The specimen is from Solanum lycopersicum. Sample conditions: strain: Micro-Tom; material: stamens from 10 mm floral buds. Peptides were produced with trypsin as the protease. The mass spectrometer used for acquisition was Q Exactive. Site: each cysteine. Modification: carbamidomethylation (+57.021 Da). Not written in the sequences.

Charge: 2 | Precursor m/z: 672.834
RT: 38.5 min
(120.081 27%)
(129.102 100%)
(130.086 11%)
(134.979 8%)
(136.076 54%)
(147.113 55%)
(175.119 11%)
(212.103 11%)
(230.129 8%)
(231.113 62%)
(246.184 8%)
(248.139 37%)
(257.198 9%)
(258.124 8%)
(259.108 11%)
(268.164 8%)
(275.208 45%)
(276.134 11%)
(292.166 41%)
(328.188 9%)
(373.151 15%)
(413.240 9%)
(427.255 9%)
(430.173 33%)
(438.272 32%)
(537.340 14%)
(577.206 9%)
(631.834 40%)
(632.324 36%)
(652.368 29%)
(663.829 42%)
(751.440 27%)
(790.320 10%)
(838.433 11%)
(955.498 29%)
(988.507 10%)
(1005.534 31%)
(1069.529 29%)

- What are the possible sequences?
  - QFNGM(+15.99)VDVYKK, secure, 99%

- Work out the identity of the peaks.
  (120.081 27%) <immonium F>
(129.102 100%) <y1-18>
(130.086 11%) <y1-17>
(134.979 8%) <n/a>
(136.076 54%) <immonium Y>
(147.113 55%) <y1>
(175.119 11%) <n/a>
(212.103 11%) <n/a>
(230.129 8%) <n/a>
(231.113 62%) <n/a>
(246.184 8%) <n/a>
(248.139 37%) <a2>
(257.198 9%) <y2-18>
(258.124 8%) <b2-18>
(259.108 11%) <b2-17>
(268.164 8%) <n/a>
(275.208 45%) <y2>
(276.134 11%) <b2>
(292.166 41%) <internal YK>
(328.188 9%) <n/a>
(373.151 15%) <b3-17>
(413.240 9%) <n/a>
(427.255 9%) <n/a>
(430.173 33%) <b4-17>
(438.272 32%) <y3>
(537.340 14%) <y4>
(577.206 9%) <b5-17>
(631.834 40%) <n/a>
(632.324 36%) <n/a>
(652.368 29%) <y5>
(663.829 42%) <prec-18^2>
(751.440 27%) <y6>
(790.320 10%) <b7-18>
(838.433 11%) <n/a>
(955.498 29%) <y8>
(988.507 10%) <n/a>
(1005.534 31%) <y9-64>
(1069.529 29%) <y9>

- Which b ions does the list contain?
  b2.

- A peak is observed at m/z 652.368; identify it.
  mz=652.368; ion=y5; description=the last 5 residues (DVYKK), charge 1+

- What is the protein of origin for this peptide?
  ADP/ATP translocase (LOC101243929, A0A3Q7EJC0), residues 222 to 232.